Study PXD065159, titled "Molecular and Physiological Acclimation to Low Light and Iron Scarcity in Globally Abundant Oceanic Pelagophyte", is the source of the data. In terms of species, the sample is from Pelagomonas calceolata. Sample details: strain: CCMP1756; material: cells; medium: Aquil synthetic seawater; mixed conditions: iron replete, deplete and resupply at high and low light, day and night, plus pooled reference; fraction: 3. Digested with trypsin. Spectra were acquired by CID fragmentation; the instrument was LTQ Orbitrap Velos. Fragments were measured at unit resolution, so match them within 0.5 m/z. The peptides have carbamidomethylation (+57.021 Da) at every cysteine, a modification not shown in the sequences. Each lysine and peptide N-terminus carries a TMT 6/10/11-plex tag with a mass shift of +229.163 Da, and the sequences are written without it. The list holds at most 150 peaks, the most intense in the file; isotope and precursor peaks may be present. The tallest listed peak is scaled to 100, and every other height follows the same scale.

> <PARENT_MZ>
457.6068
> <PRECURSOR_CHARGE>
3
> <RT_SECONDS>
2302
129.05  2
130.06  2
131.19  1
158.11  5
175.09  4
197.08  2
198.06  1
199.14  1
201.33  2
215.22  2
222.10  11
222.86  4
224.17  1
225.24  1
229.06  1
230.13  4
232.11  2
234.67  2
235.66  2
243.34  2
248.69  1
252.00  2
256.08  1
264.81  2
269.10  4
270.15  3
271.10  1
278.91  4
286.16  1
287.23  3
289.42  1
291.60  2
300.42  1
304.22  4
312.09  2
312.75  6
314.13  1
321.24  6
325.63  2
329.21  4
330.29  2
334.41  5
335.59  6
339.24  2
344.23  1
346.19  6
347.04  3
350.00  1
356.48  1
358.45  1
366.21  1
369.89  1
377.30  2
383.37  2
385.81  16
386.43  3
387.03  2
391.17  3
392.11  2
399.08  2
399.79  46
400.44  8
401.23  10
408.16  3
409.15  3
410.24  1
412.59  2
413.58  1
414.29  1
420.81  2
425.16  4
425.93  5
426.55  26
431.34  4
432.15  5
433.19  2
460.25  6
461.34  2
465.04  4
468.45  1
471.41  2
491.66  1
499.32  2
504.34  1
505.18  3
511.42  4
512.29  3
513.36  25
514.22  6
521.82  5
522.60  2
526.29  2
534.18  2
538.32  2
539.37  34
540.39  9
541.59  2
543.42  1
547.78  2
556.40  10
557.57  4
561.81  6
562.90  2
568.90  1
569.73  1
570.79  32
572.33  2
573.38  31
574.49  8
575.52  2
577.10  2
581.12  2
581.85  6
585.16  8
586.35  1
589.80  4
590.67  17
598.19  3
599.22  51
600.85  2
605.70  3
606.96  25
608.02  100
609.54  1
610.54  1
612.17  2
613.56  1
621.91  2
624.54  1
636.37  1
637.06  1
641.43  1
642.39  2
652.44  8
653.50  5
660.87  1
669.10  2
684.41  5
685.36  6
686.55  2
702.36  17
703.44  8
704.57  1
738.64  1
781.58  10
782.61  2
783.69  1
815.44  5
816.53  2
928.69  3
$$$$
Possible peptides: {"GRLIEINNGR": "secure, 99%"}
Elemental formula: C55[13C]4H104N19[15N]O17
Explained intensity: 40%
Observed mass: 1369.799 Da
Residues the ladder does not order: G1-R2
Fragment matches: 175.09 = y(1) | 222.10 = b(2)++ | 232.11 = y(2) | 346.19 = y(3) | 399.79 = b(5)++ | 460.25 = y(4) | 461.34 = y(4) isotope | 513.36 = b(7)++ | 539.37 = b(3)-NH3 | 540.39 = b(3)-NH3 isotope | 556.40 = b(3) | 557.57 = b(3) isotope | 570.79 = b(8)++ | 573.38 = y(5) | 574.49 = y(5) isotope | 599.22 = b(9)++ | 652.44 = b(4)-NH3 | 702.36 = y(6) | 703.44 = y(6) isotope | 781.58 = b(5)-NH3 | 782.61 = b(5)-NH3 isotope | 815.44 = y(7) | 816.53 = y(7) isotope | 928.69 = y(8)